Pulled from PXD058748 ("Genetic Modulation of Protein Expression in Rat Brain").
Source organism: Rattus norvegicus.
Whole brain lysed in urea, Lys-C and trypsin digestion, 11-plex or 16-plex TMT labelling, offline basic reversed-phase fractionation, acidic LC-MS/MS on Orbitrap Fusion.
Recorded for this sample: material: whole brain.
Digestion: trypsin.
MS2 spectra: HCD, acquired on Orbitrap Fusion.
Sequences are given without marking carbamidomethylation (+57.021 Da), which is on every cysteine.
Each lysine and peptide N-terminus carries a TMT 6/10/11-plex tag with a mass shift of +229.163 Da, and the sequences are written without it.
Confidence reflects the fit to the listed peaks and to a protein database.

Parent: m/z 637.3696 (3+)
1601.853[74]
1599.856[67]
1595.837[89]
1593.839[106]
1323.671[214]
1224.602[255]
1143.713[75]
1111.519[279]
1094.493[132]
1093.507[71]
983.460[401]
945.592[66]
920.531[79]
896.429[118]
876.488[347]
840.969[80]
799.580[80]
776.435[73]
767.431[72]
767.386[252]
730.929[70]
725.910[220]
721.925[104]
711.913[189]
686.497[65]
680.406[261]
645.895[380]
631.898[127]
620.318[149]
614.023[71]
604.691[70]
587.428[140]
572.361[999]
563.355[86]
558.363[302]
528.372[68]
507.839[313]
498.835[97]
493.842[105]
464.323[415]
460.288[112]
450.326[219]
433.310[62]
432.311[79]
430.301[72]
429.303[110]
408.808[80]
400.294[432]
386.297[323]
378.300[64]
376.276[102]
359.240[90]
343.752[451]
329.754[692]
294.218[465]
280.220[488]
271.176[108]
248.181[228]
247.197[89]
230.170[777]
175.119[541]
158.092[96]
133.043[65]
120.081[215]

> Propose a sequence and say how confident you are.
KVLQSEFCTAIR - 99%

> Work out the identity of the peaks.
120.081  Imm-F
133.043  Imm-C(cam)
158.092  y1-NH3
175.119  y1
230.170  intact tag
271.176  y2-NH3
294.218  b1++
343.752  b2++
359.240  y3
400.294  b3++
460.288  y4
464.323  b4++
498.835  b5-H2O++
507.839  b5++
563.355  b6-H2O++
572.361  b6++
587.428  b1
620.318  y5
645.895  b7++
686.497  b2
725.910  b8++
767.386  y6
767.431  b9-H2O++
776.435  b9++
799.580  b3
896.429  y7
983.460  y8
1093.507  y9-H2O
1094.493  y9-NH3
1111.519  y9
1143.713  b6
1224.602  y10
1323.671  y11

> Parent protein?
Protein lin-7 homolog A (Lin7a, Q9Z250), residues 55 to 66.